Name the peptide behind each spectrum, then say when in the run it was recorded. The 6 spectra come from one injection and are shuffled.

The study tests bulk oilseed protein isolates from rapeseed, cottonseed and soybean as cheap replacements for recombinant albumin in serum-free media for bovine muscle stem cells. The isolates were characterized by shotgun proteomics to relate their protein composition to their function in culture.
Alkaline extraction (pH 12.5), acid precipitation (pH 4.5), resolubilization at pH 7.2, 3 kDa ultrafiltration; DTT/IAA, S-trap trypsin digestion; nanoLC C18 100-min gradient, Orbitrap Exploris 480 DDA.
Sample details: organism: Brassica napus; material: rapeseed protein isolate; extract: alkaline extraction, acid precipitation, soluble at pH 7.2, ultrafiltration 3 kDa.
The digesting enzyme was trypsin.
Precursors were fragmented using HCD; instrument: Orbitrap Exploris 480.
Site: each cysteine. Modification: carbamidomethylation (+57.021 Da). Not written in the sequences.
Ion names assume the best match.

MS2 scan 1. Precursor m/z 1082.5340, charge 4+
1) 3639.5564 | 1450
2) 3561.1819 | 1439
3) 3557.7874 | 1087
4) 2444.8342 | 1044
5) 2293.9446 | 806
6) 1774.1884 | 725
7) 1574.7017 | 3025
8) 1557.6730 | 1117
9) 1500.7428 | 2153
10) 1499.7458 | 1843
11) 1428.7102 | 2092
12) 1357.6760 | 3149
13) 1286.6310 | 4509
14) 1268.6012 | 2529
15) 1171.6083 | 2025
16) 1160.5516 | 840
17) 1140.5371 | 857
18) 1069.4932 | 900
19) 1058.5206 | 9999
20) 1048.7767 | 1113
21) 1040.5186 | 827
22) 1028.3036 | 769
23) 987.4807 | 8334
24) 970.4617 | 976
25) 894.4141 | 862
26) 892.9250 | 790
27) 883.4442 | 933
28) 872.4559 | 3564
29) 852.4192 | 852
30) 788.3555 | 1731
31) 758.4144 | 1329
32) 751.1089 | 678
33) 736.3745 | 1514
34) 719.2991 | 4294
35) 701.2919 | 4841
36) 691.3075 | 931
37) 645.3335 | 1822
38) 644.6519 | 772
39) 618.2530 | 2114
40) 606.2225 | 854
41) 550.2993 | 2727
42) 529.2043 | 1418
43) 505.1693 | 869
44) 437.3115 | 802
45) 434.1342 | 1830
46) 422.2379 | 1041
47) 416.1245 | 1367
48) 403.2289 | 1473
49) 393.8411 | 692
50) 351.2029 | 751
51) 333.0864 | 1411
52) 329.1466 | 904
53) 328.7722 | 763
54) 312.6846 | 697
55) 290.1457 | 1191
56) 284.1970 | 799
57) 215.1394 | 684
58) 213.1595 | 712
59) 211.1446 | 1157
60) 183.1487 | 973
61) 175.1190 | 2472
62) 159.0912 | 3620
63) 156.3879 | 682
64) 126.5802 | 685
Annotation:
mz,ion
175.12,y_1
290.15,y_2
403.23,y_3
645.33,y_5
758.41,y_6
872.46,y_7
987.48,y_8
1058.52,y_9
1171.61,y_10
1286.63,y_11
1357.68,y_12
1428.71,y_13
1499.75,y_14
333.09,b_3
434.13,b_4
618.25,b_6
719.30,b_7
1069.49,b_11
1140.54,b_12
1268.60,b_13
970.46,y_8-NH3
1040.52,y_9-H2O
416.12,b_4-H2O
529.20,b_5-H2O
701.29,b_7-H2O
691.31,a_7
183.15,int(PL-CO)
211.14,int(PL)
213.16,int(LV)
215.14,int(TI)
284.20,int(LVA)
329.15,int(AAAD)
351.20,int(PPGV)
422.24,int(PPGVA)
437.31,int(PLIL)
550.30,int(PPGVAQ)
159.09,immonium W
1500.74,y_14 isotope
Sequence: CGDTIATPPGVAQWFYNNGNEPLILVAAADIAN[Deamidated]NLNQLDR, probability 98%
Elution time: 72.2 minutes

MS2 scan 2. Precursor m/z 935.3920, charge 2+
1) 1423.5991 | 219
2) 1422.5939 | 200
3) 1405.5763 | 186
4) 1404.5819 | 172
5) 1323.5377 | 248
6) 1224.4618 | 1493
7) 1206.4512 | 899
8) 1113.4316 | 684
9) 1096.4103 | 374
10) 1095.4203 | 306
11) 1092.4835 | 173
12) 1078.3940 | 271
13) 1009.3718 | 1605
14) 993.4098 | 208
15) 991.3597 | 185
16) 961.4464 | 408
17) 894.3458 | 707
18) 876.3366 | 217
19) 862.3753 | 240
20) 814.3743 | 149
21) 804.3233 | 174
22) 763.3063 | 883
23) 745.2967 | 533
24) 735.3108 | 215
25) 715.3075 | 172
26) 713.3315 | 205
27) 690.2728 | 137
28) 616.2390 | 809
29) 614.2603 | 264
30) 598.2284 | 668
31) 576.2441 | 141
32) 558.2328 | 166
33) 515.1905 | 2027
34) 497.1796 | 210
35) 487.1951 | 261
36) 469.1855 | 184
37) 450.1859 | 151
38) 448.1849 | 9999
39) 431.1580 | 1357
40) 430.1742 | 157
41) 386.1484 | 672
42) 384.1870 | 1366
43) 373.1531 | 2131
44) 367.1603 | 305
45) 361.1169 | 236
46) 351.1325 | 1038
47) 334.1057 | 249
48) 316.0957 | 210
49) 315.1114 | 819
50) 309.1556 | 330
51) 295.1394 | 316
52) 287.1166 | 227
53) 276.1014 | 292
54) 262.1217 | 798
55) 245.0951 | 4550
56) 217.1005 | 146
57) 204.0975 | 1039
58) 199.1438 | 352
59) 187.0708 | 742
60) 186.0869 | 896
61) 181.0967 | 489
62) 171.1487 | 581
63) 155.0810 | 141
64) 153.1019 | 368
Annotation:
mz,ion
204.10,y_2
351.13,y_3
448.18,y_4
576.24,y_5
199.14,b_2
713.33,b_7
814.37,b_8
961.45,b_9
1092.48,b_10
1422.59,b_13
186.09,y_2-H2O
187.07,y_2-NH3
334.11,y_3-NH3
384.19,y_4-CH4SO
430.17,y_4-H2O
431.16,y_4-NH3
1404.58,b_13-H2O
1405.58,b_13-NH3
171.15,a_2
315.11,int(PGC)
361.12,int(CAE)
373.15,int(QPM[Oxidation])
386.15,int(PGCA)
515.19,int(PGCAE)
616.24,int(PGCAET)
1423.60,b_13 isotope
Sequence: VVPGCAETFMDSQPM[Oxidation]QG, probability 98%
Elution time: 51.6 minutes

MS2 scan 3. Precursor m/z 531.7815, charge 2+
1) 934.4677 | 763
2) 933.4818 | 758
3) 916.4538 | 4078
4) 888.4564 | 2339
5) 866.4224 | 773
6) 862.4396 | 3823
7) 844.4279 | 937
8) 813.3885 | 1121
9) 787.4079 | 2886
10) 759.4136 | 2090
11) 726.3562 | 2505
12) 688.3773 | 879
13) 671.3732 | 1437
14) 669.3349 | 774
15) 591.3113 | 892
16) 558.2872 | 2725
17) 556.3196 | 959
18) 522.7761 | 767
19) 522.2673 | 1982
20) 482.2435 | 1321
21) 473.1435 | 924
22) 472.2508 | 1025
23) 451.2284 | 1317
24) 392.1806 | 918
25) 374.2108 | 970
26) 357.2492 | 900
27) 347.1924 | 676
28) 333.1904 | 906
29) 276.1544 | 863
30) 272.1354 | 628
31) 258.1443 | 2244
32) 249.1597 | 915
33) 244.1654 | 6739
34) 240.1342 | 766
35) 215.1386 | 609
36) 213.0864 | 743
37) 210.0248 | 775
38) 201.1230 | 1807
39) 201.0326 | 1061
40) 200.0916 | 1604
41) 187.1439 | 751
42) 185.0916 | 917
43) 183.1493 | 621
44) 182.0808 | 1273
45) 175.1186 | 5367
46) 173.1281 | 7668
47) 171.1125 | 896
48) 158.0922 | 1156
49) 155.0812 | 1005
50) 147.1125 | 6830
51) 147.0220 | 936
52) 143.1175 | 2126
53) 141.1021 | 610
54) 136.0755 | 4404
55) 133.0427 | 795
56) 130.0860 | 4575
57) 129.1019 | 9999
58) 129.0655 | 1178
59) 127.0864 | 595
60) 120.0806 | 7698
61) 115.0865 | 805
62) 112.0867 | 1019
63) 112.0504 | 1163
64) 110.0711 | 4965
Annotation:
mz,ion
147.11,y_1
276.15,y_2
347.19,y_3
591.31,y_5
374.21,y_6^2+
862.44,y_7
201.12,b_2
472.25,b_4
787.41,b_7
916.45,b_8
129.10,y_1-H2O
130.09,y_1-NH3
258.14,y_2-H2O
844.43,y_7-H2O
173.13,a_2
759.41,a_7
888.46,a_8
522.78,prec-H2O^2+
112.09,immonium R-NH3
120.08,immonium F
Sequence: TVDRPFAEK, probability 99%
Elution time: 40.0 minutes

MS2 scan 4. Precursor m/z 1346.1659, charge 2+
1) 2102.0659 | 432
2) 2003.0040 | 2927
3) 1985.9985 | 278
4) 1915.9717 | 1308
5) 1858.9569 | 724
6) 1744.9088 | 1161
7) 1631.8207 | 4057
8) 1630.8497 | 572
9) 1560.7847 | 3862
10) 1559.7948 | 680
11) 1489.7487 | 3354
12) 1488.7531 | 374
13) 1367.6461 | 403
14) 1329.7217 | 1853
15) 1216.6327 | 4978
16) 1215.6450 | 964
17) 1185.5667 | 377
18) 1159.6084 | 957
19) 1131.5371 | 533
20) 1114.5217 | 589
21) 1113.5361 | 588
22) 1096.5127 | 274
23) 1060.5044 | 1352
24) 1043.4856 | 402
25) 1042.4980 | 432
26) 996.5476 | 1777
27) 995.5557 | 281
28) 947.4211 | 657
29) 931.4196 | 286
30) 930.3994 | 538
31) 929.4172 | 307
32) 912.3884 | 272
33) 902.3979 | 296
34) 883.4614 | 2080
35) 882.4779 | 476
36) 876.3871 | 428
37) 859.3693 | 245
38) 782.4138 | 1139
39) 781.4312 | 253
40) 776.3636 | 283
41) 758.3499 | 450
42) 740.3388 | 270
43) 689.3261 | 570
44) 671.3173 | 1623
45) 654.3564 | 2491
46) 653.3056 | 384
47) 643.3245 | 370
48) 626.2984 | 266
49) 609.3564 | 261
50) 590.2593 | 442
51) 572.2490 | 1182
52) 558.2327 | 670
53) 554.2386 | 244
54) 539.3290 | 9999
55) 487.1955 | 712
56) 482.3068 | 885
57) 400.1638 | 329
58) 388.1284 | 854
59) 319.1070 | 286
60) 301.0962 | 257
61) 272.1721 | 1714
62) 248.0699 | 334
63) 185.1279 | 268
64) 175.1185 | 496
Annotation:
mz,ion
175.12,y_1
272.17,y_2
482.31,y_4
539.33,y_5
654.36,y_6
782.41,y_7
883.46,y_8
996.55,y_9
1159.61,y_10
1216.63,y_11
1329.72,y_12
1489.75,y_13
1560.78,y_14
1631.82,y_15
1744.91,y_16
1858.96,y_17
1915.97,y_18
2003.00,y_19
2102.07,y_20
185.13,b_2
590.26,b_6
689.33,b_7
776.36,b_8
947.42,b_10
1060.50,b_11
1131.54,b_12
1986.00,y_19-NH3
572.25,b_6-H2O
671.32,b_7-H2O
758.35,b_8-H2O
929.42,b_10-H2O
930.40,b_10-NH3
1042.50,b_11-H2O
1043.49,b_11-NH3
1113.54,b_12-H2O
1114.52,b_12-NH3
1185.57,b_13-NH3
248.07,int(SC)
301.10,int(CGT-H2O)
319.11,int(CGT)
Sequence: ALSCGTVSGNLAACIGYLTQN[Deamidated]GPLPR, probability 99%
Elution time: 62.6 minutes

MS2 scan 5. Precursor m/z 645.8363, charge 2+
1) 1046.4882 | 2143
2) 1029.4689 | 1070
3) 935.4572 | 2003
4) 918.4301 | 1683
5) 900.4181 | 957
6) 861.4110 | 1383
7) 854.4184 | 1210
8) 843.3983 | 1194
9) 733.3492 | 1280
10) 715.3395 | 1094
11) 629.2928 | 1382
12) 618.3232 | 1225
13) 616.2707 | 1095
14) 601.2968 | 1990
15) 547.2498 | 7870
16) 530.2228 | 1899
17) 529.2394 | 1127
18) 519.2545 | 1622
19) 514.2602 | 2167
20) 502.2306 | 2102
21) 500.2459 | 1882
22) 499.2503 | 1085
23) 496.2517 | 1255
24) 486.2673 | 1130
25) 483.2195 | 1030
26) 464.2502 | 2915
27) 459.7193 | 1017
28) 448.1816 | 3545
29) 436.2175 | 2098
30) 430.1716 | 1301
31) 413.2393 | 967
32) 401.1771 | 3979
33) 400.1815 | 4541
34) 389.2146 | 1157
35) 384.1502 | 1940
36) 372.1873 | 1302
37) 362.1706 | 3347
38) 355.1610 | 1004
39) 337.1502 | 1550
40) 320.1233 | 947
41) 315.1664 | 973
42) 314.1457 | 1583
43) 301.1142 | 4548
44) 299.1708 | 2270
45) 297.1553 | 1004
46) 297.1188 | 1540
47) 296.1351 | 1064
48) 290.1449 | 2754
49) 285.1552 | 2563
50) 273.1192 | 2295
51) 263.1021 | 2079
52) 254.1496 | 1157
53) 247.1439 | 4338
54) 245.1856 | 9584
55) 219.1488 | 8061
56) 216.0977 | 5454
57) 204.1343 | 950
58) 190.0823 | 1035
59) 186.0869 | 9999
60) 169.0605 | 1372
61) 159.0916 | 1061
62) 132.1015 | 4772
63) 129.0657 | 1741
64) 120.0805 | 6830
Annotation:
mz,ion
132.10,y_1
245.19,y_2
247.14,b_2
362.17,b_3
547.25,b_5
733.35,b_7
861.41,b_8
918.43,b_9
1046.49,b_10
413.24,y_4-NH3
401.18,b_4-H2O
529.24,b_5-H2O
530.22,b_5-NH3
629.29,b_6-NH3
715.34,b_7-H2O
843.40,b_8-H2O
900.42,b_9-H2O
1029.47,b_10-NH3
219.15,a_2
519.25,a_5
186.09,int(GQ)
216.10,int(SQ)
263.10,int(FD)
273.12,int(SQG)
285.16,int(GQV)
297.16,int(QVS-H2O)
299.17,int(GQL)
301.11,int(DGQ)
314.15,int(QGQ)
315.17,int(QVS)
320.12,int(FDG)
372.19,int(GQVS)
400.18,int(DGQV)
448.18,int(FDGQ)
120.08,immonium F
Sequence: VFDGQVSQGQLL, probability 99%
Elution time: 56.7 minutes

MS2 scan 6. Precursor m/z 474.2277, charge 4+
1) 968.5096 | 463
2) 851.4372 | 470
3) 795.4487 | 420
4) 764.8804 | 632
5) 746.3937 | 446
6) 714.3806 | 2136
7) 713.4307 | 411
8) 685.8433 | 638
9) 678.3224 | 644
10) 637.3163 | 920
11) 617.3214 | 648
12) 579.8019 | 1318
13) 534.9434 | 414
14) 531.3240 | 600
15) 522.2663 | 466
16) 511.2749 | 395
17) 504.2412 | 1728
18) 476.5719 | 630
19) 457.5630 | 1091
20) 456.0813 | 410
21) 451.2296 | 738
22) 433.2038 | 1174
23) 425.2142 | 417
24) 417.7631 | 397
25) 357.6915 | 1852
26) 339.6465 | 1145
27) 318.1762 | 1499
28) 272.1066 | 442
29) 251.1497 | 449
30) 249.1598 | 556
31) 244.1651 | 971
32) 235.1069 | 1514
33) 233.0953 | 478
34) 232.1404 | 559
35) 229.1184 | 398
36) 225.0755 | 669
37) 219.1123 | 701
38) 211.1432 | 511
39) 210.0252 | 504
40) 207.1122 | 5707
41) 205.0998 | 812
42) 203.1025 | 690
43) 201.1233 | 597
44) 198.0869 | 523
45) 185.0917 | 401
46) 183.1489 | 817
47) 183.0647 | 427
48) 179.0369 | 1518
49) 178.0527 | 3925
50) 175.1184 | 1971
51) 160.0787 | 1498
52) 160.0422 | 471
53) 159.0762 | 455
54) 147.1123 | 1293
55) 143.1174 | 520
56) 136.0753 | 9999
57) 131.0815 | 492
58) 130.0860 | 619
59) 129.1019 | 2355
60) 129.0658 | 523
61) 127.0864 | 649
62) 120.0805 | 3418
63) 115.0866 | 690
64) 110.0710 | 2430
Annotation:
mz,ion
147.11,y_1
131.08,y_3^2+
318.18,y_4
433.20,y_5
504.24,y_6
617.32,y_7
714.38,y_8
357.69,y_8^2+
851.44,y_9
511.27,y_11^2+
579.80,y_12^2+
637.32,y_13^2+
425.21,y_13^3+
685.84,y_14^2+
457.56,y_14^3+
476.57,y_15^3+
764.88,y_16^2+
235.11,b_2
129.10,y_1-H2O
130.09,y_1-NH3
207.11,a_2
159.08,int(TG)
183.15,int(PL-CO)
205.10,int(MT-CO)
211.14,int(PL)
233.10,int(MT)
251.15,int(IH)
110.07,immonium H
136.08,immonium Y
Sequence: AYMTGPDHGIHPLAN[Deamidated]GGGK, probability 99%
Elution time: 37.6 minutes